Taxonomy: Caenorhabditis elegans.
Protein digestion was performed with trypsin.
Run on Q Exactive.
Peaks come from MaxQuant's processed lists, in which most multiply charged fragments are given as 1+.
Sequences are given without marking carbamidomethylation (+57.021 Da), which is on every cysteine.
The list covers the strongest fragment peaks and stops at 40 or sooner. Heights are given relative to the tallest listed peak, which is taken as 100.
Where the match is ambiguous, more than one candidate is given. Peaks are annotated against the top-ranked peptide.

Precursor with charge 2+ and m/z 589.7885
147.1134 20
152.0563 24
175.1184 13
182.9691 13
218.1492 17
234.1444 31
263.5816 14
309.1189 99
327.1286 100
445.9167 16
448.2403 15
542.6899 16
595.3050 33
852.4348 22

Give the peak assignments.
147.11: y1, 234.14: y2, 309.12: b3-H2O, 327.13: b3, 448.24: y4, 595.31: y5, 852.43: y8

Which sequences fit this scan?
[Gln->pyro-Glu]-QSQASVFVDSK (almost certain)